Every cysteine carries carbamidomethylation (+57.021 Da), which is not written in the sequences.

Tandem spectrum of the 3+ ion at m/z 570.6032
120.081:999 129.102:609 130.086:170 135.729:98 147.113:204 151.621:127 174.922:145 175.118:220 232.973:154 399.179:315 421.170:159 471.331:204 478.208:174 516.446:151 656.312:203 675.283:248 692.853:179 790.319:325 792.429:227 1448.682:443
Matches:
  FNHFEDQEQM[Oxidation]IKK | 0.99
PTMs: oxidation on M10
Monoisotopic mass: 1708.7879 Da
Precursor error: -0.1 ppm
Protein match: Alpha-2-macroglobulin receptor-associated protein (LOC113496681, A0A7E5VTW7)
Location: 322-334
Organism: Trichoplusia ni
Order taken from the database: F1-N2, F4-E5, E8-K12
Explained peaks:
mz,ion
120.081,imm F
129.102,y1-H2O+
130.086,y1-NH3+
147.113,y1+
399.179,b3+
471.331,y4-CH4SO+
656.312,y10++
675.283,b5+
790.319,b6+
792.429,y6+
1448.682,y11+

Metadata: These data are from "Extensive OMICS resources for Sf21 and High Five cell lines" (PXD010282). The study's record names Spodoptera frugiperda and Trichoplusia ni. The sample: strain: High Five; material: cells; extract: tryptic peptides, high pH reversed-phase prefractionated; method: MaxQuant Andromeda peak list, HCD FTMS. enzyme=trypsin. Charge deconvolution was applied to those fragments whose charge was readable.